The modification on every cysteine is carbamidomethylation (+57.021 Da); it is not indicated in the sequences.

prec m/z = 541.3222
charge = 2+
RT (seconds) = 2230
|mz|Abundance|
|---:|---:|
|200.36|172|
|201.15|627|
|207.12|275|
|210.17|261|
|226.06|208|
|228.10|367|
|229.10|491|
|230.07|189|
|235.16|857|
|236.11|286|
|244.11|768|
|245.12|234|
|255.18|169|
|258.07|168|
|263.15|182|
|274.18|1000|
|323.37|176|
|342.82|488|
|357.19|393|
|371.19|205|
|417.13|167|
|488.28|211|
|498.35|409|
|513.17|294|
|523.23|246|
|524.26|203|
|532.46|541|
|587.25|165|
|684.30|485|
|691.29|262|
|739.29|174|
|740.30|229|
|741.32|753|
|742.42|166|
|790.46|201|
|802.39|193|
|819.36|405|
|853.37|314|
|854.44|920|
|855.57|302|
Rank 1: QVLGPVVDVR, probability 0.99
PTMs: none
Chemical formula: C48H84N14O14
Theoretical neutral mass: 1080.6291 Da
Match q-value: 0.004
From protein: ATP synthase subunit beta (atpD, P37809)
Taxon: Bacillus subtilis
Measured neutral mass: 1080.630 Da
What each peak is: 274.18 y2, 854.44 y8, 741.32 y7, 532.46 precursor-H2O++, 342.82 y6++, 684.30 y6, 228.10 b2, 855.57 y8 M+1, 210.17 b2-H2O, 488.28 y4, 371.19 y3-H2O or y7++, 790.46 b8-H2O, 742.42 y7 M+1, 587.25 y5

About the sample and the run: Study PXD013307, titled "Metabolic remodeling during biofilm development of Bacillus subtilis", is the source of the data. The biological source of the sample is Bacillus subtilis subsp. subtilis NCIB 3610 = ATCC 6051 = DSM 10. Sample conditions: strain: NCIB 3610; material: pellicle biofilm cells; time: 32 h. The peptides come from proteins digested with trypsin. Which fragmentation method? HCD. MS2 resolution: low (0.5 m/z tolerance).